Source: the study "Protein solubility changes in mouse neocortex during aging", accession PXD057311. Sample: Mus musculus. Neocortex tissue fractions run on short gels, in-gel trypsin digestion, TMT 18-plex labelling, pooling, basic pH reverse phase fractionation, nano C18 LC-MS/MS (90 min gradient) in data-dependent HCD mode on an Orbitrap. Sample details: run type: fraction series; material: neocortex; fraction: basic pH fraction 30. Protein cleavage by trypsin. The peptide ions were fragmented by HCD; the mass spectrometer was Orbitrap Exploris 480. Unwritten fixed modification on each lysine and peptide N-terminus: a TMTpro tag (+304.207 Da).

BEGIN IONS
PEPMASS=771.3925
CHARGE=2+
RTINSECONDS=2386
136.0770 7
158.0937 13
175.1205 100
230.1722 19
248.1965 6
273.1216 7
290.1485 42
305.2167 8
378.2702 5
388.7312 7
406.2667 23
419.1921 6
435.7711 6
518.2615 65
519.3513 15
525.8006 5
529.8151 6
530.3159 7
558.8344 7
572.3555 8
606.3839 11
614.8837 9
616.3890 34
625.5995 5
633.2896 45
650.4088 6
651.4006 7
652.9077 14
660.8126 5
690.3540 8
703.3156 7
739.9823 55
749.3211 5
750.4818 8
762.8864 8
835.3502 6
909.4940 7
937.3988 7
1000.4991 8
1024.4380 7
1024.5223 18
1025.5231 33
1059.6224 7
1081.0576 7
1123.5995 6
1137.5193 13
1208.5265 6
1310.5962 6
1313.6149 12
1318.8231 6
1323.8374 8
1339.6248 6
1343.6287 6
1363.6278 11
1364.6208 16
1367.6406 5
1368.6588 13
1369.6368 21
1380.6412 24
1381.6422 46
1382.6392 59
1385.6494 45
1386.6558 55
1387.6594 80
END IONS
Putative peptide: TLSTSDDVEDR
Confidence: very high, 99%
Alternative assignments: none found
Modifications: only the fixed ones
Monoisotopic mass: 1540.7541 Da
Precursor mass error: +10.6 ppm
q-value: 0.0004
Protein match: Exocyst complex component 4 (Exoc4, O35382)
Taxon: Mus musculus
Stretches of unproven order: S5-D6
Ions assigned:
y1 175.1205
y2 290.1485
y3 419.1921
y4 518.2615
y5 633.2896
y7 835.3502
b1 406.2667
b2 519.3513
b3 606.3839
b6 909.4940
b7 1024.5223
b8 1123.5995
y1-17 158.0937
y2-17 273.1216
a1 378.2702
tag ion 305.2167